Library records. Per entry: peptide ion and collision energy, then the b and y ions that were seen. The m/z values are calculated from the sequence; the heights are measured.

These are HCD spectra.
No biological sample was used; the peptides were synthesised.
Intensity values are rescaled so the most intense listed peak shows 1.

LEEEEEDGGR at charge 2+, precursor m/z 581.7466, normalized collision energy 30
175.119=0.126 y1+
243.134=0.652 b2+
289.162=0.235 y3+
372.177=0.087 b3+
404.189=0.143 y4+
533.231=0.250 y5+
662.274=0.205 y6+
791.317=0.325 y7+
920.359=1.000 y8+
1049.402=0.284 y9+

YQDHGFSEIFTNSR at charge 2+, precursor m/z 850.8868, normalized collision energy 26
175.119=0.153 y1+
262.151=0.090 y2+
292.129=0.168 b2+
376.194=0.072 y3+
407.156=0.124 b3+
477.238=0.068 y8++
477.242=0.068 y4+
544.215=0.417 b4+
601.237=0.192 b5+
624.310=0.373 y5+
647.812=0.685 y11++
705.326=0.758 y12++
737.394=0.160 y6+
748.305=0.258 b6+
769.355=0.126 y13++
866.437=0.153 y7+
953.469=0.427 y8+
964.380=0.123 b8+
1077.464=0.222 b9+
1100.537=0.208 y9+
1157.559=1.000 y10+
1224.532=0.119 b10+
1294.617=0.209 y11+
1409.644=0.336 y12+

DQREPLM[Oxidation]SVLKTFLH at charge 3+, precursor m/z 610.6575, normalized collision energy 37
156.077=1.000 y1+
244.093=0.038 b2+
265.122=0.045 b4++
269.161=0.143 y2+
313.648=0.139 b5++
323.190=0.036 y5++
370.190=0.054 b6++
379.732=0.033 y6++
400.194=0.038 b3+
416.229=0.075 y3+
429.266=0.017 y7++
443.708=0.095 b7++
472.782=0.028 y8++
487.224=0.069 b8++
517.277=0.168 y4+
529.237=0.199 b4+
546.299=0.018 y9++
626.289=0.052 b5+
645.372=0.182 y5+
707.872=0.023 b12++
739.373=0.256 b6+
758.456=0.192 y6+
857.524=0.033 y7+
886.409=0.060 b7+
944.556=0.062 y8+
973.441=0.054 b8+
1072.509=0.066 b9+

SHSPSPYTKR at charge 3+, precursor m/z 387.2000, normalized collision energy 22
175.119=0.356 y1+
202.634=0.066 y3++
225.098=0.600 b2+
297.138=0.082 b6++
312.130=0.177 b3+
332.692=0.425 y5++
376.208=0.081 y6++
404.262=0.510 y3+
424.735=0.333 y7++
468.251=1.000 y8++
496.215=0.301 b5+
567.325=0.246 y4+
664.378=0.346 y5+
751.410=0.068 y6+

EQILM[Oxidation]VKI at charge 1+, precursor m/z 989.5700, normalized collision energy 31
258.108=1.000 b2+
260.197=0.344 y2+
359.265=0.149 y3+
371.193=0.925 b3+
484.277=0.615 b4+
506.301=0.463 y4+
619.385=0.350 y5+
631.312=0.525 b5+
730.380=0.275 b6+
732.469=0.102 y6+

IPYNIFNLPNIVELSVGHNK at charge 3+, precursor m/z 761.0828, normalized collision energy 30
147.113=0.107 y1+
211.144=0.232 b2+
261.156=0.212 y2+
377.714=0.070 y7++
398.215=0.098 y3+
442.235=0.073 y8++
455.236=0.320 y4+
488.250=0.364 b4+
491.769=0.163 y9++
548.311=0.045 y10++
554.305=0.213 y5+
601.334=0.196 b5+
641.337=0.583 y6+
653.859=0.600 y12++
710.401=0.062 y13++
748.403=0.122 b6+
754.421=0.549 y7+
767.423=0.067 y14++
840.957=0.156 y15++
862.446=0.415 b7+
883.463=1.000 y8+
975.530=0.758 b8+
982.532=0.791 y9+
1095.616=0.128 y10+
1186.625=0.483 b10+
1209.659=0.114 y11+
1299.710=0.120 b11+
1306.711=0.303 y12+

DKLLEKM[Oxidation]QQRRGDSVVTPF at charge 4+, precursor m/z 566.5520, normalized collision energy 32
166.086=0.041 y1+
244.129=0.095 b2+
263.139=1.000 y2+
357.213=0.072 b3+
364.187=0.046 y3+
470.297=0.019 b4+
538.951=0.031 b13+++
567.307=0.023 y10++
567.962=0.064 b14+++
599.340=0.012 b5+
600.984=0.227 b15+++
634.007=0.341 b16+++
667.690=0.339 b17+++
807.923=0.012 b13++
851.439=0.015 b14++
900.973=0.137 b15++
950.507=0.142 b16++